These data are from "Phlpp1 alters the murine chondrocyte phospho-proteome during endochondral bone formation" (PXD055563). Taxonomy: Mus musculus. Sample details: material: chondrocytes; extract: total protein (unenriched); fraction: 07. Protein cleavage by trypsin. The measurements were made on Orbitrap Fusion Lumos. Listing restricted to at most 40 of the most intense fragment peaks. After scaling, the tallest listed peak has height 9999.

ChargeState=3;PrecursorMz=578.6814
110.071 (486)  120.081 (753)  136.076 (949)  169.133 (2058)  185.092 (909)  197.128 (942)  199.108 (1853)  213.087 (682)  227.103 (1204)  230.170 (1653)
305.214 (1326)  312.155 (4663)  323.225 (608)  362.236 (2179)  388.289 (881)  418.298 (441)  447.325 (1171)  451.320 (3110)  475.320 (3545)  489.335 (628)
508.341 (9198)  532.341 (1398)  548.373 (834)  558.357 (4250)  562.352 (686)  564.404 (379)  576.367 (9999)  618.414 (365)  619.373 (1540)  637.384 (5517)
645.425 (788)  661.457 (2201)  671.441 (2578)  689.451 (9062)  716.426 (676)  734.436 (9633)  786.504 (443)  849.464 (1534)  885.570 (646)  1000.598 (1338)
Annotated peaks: 451.320 (y1+ +K[TMTpro]), 508.341 (y2+ +G), 637.384 (y3+ +E), 734.436 (y4+ +P), 849.464 (y5+ +D), 362.236 (b1+ +[TMTpro]-G), 475.320 (b2+ +I), 576.367 (b3+ +T), 689.451 (b4+ +L), 786.504 (b5+ +P), 885.570 (b6+ +V), 1000.598 (b7+ +D), 619.373 (y3-H2O+), 716.426 (y4-H2O+), 558.357 (b3-H2O+), 671.441 (b4-H2O+), 447.325 (a2+), 548.373 (a3+), 661.457 (a4+), 169.133 (internal PV-CO), 185.092 (internal DP-CO), 197.128 (internal PV), 199.108 (internal PE-CO), 213.087 (internal DP), 227.103 (internal PE), 312.155 (internal PVD), 305.214 (cleaved tag)
Suggested sequence: [TMTpro]-GITLPVDPEGK[TMTpro]
Estimated probability: 99%
Close rivals: -
Modifications: a TMTpro tag on the N-terminus and a TMTpro tag on K11 | Formula: C66[13C]14H134N14[15N]4O23 | Error: +0.2 ppm | Bond coverage: 10 of 10 | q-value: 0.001 | Species: Mus musculus | Neutral mass: 1733.022 Da | Cleavage: one end was not made by the enzyme